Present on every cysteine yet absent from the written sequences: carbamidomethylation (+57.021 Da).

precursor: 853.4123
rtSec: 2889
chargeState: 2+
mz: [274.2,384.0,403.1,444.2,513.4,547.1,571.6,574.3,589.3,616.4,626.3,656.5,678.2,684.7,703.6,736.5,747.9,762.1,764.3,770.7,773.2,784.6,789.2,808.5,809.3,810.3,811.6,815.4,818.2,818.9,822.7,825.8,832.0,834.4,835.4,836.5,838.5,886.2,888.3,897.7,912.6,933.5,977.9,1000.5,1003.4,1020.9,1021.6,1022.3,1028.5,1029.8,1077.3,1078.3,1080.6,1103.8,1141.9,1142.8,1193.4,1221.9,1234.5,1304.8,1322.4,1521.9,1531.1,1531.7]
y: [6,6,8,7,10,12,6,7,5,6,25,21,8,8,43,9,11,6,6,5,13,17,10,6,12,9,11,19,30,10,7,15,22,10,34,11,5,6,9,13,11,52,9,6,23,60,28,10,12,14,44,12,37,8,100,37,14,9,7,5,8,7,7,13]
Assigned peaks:
- y2 +VR, 274.2
- y6, 703.6
- y8 +DD, 933.5
- y9 +F, 1080.6
- y10 +L, 1193.4
- y11 +E, 1322.4
- y13 +AQ, 1521.9
- b4, 384.0
- b5 +E, 513.4
- b6 +L, 626.3
- b7 +F, 773.2
- b8 +D, 888.3
- b9 +D, 1003.4
- b14, 1531.7
- y5-NH3, 589.3
- y7 or y14++, 818.2
ID: ALAQELFDDPNSMVR
Certainty: very high, 99%
Formula: C73H116N20O25S
Calculated monoisotopic mass: 1704.8141 Da
Precursor error: -2.4 ppm
Neutral mass: 1704.810 Da

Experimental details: The sample: organism: Thraustochytrium sp; strain: ATCC 26185; material: cells; treatment: NaCl 0 g/L. The digest was prepared with trypsin. Frag. method: CID. Fragment tolerance: 0.5 m/z.